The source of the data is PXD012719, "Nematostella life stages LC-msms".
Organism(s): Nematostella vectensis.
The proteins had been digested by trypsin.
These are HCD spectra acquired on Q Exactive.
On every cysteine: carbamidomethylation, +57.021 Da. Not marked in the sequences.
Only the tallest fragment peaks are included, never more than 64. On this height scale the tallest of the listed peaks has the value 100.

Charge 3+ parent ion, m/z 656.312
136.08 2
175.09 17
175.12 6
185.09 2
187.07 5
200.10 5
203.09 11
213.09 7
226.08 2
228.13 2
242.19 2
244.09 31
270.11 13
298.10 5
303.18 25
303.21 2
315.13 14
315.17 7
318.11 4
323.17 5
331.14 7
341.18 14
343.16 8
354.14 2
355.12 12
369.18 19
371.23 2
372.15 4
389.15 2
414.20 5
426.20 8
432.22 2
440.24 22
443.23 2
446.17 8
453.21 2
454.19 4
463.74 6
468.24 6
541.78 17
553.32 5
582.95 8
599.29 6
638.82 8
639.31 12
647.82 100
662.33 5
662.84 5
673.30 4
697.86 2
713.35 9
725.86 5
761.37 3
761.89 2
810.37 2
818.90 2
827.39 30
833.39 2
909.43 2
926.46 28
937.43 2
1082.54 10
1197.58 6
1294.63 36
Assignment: MAQDAGVPDGVVNCIHGAR
ID confidence: firm, 99%
Alternatives: nothing close
Modifications: only the fixed ones; Molecular formula: C80H131N27O27S2; Matched intensity: 82%; Species: Nematostella vectensis
Assigned peaks:
175.09  a2
175.12  y1
185.09  int PD-CO
187.07  int DA
200.10  int AQ
203.09  b2
213.09  int PD
228.13  int AGV
244.09  int QD
270.11  int PDG
303.18  y3
315.13  int AQD
331.14  b3
343.16  int DAGV
369.18  int GVPD
372.15  int QDAG
414.20  y7(2+)
440.24  y4
446.17  b4
463.74  y8(2+)
468.24  int PDGVV
541.78  y10(2+)
553.32  y5
599.29  y11(2+)
638.82  y12-H2O(2+)
639.31  y12-NH3(2+)
647.82  y12(2+)
673.30  b7
713.35  y6
725.86  y14(2+)
810.37  y7-NH3
818.90  y16(2+)
827.39  y7
909.43  y8-NH3
926.46  y8
1082.54  y10
1197.58  y11
1294.63  y12